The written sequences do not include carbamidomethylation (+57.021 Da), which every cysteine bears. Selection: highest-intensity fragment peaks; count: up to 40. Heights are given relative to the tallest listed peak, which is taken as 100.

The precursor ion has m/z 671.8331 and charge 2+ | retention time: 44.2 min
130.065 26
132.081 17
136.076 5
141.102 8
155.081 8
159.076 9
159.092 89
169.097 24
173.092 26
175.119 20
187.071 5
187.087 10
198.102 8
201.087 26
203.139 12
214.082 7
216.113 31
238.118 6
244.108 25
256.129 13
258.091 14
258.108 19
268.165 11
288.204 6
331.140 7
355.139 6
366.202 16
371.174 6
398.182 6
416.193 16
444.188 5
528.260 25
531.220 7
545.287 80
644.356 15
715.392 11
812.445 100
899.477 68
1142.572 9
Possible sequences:
  AEGWSPAVPCLR (firm)
Modified residues: only the fixed ones
Chemical formula: C59H91N17O17S
Theoretical neutral mass: 1341.6500 Da
Bond coverage: 9 of 11
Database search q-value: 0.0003
Source protein: Complement factor H (CFH, F7E3H8)
Location: 384-395
Protein's organism: Equus caballus
Observed mass: 1341.652 Da
Labelled peaks: 141.102 -> int. PA-CO; 159.076 -> int. EG-CO; 159.092 -> immonium W; 169.097 -> int. PA; 173.092 -> a2; 175.119 -> y1; 187.071 -> int. EG; 201.087 -> b2; 216.113 -> int. GW-CO; 238.118 -> int. SPA-H2O; 244.108 -> int. GW; 256.129 -> int. SPA; 258.091 -> int. PC; 258.108 -> b3; 268.165 -> int. PAV; 288.204 -> y2; 331.140 -> int. GWS; 371.174 -> int. WSP; 416.193 -> a4; 444.188 -> b4; 528.260 -> y4-NH3; 531.220 -> b5; 545.287 -> y4; 644.356 -> y5; 715.392 -> y6; 812.445 -> y7; 899.477 -> y8; 1142.572 -> y10

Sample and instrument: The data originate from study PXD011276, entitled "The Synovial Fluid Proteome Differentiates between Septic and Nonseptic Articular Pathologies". The sample was sourced from Equus caballus. Sample details: material: synovial fluid; health: healthy; collection: post mortem, abattoir; extract: ProteoMiner low-abundance protein enrichment, on-bead tryptic digest. Protease: trypsin. Instrument used: Q Exactive.